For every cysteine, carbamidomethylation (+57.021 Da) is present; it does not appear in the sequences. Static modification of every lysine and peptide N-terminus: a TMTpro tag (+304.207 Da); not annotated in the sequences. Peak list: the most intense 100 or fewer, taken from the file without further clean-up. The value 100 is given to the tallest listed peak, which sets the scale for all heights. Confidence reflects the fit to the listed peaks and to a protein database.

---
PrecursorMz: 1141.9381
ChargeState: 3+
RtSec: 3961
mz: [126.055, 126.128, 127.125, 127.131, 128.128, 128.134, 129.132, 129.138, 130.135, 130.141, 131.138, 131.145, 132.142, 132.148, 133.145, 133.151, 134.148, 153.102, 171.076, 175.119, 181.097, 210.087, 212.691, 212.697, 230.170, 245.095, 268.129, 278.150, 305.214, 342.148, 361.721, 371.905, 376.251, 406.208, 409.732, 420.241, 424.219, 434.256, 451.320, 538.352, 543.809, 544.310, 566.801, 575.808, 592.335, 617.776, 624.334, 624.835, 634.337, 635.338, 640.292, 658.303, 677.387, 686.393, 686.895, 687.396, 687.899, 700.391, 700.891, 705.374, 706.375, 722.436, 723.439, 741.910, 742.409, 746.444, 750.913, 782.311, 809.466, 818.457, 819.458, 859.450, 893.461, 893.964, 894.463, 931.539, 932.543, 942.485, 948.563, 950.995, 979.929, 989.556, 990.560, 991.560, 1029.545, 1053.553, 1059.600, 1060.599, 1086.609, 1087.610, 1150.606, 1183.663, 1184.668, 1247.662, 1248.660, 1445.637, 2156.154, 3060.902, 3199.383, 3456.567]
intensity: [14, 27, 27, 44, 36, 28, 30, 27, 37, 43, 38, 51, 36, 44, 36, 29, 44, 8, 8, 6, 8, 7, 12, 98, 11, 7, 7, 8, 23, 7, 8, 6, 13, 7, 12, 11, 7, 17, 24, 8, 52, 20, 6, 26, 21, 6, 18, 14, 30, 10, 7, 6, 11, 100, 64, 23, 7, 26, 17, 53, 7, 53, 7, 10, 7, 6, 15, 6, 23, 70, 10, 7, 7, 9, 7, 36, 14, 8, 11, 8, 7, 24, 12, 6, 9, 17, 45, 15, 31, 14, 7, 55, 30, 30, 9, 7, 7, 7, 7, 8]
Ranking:
1. EAEALLQSM(+15.99)GLTTDSPIVPPPM(+15.99)SPSSK | 0.99
PTMs: oxidation on M9 and oxidation on M22
Chemical formula: C136[13C]14H249N31[15N]4O50S2
Error: +3.3 ppm
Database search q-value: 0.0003
Assigned peaks: 451.320 y1 +K | 538.352 y2 +S | 722.436 y4 +PS | 361.721 y4²⁺ | 809.466 y5 +S | 1053.553 y7 +PM(+15.99) | 1150.606 y8 +P | 575.808 y8²⁺ | 1247.662 y9 +P | 624.334 y9²⁺ | 434.256 b1 +E | 634.337 b3 +AE | 705.374 b4 +A | 818.457 b5 +L | 931.539 b6 +L | 1059.600 b7 +Q | 989.556 y7-CH4SO | 1086.609 y8-CH4SO | 543.809 y8-CH4SO²⁺ | 566.801 y8-H2O²⁺ | 1183.663 y9-CH4SO | 592.335 y9-CH4SO²⁺ | 342.148 PPM(+15.99) internal | 305.214 intact tag | 126.128 reporter ion | 127.125 reporter ion | 127.131 reporter ion | 128.128 reporter ion | 128.134 reporter ion | 129.132 reporter ion | 129.138 reporter ion | 130.135 reporter ion | 130.141 reporter ion | 131.138 reporter ion | 131.145 reporter ion | 132.142 reporter ion | 132.148 reporter ion | 133.145 reporter ion | 133.151 reporter ion | 134.148 reporter ion | 544.310 y8-CH4SO²⁺ M+1 | 624.835 y9²⁺ M+1 | 635.338 b3 M+1 | 706.375 b4 M+1 | 723.439 y4 M+1 | 819.458 b5 M+1 | 932.543 b6 M+1 | 990.560 y7-CH4SO M+1 | 991.560 y7-CH4SO M+2 | 1060.599 b7 M+1 | 1087.610 y8-CH4SO M+1 | 1184.668 y9-CH4SO M+1 | 1248.660 y9 M+1

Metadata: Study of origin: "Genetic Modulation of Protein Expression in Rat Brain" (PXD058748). Species: Rattus norvegicus. Conditions of this sample: material: whole brain. Protease: trypsin. Spectra were acquired by HCD fragmentation; the instrument was Orbitrap Fusion.